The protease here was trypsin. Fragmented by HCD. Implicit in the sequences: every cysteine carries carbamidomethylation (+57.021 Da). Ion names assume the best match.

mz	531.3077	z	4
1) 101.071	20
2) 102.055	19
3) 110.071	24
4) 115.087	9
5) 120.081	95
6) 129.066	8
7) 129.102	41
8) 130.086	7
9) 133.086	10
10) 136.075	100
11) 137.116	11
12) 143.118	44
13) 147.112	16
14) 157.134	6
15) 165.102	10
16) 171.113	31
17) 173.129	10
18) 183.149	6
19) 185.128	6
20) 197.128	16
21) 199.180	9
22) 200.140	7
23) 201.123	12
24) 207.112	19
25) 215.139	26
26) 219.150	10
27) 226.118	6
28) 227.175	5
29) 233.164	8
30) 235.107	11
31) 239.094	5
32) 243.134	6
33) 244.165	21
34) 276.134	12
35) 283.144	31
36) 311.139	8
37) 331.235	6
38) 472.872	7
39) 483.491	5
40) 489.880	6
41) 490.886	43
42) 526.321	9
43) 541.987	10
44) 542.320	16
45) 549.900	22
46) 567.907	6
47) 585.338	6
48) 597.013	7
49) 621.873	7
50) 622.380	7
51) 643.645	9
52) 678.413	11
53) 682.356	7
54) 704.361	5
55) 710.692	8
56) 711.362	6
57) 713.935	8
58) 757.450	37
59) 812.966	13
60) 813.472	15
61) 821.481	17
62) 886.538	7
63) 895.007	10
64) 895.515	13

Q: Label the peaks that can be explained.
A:
ion	m/z
y1	147.112
y3	331.235
y8	886.538
y11++	621.873
y12++	678.413
y13++	713.935
y14++	757.450
y15++	821.481
y16++	895.007
y16+++	597.013
b2	171.113
y1-H2O	129.102
y1-NH3	130.086
y2-H2O	200.140
y2-NH3	201.123
y15-NH3++	812.966
a2	143.118
internal AL-CO	157.134
internal AL	185.128
internal AY-CO	207.112
internal AY	235.107
internal FQ	276.134
internal YF-CO	283.144
internal YF	311.139
immonium Q	101.071
immonium E	102.055
immonium F	120.081
immonium Y	136.075
y11++ isotope	622.380
y15-NH3++ isotope	813.472
y16++ isotope	895.515

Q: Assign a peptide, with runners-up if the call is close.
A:
1. VAYFQSALDKLNEAIKLAK [confident, 99%]

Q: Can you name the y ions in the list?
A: y1, y3, y8, y11, y12, y13, y14, y15 and y16.

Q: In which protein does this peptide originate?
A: Tyrosine-protein phosphatase non-receptor type 23 (PTPN23, Q9H3S7), residues 270 to 288.

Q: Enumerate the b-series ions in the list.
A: b2.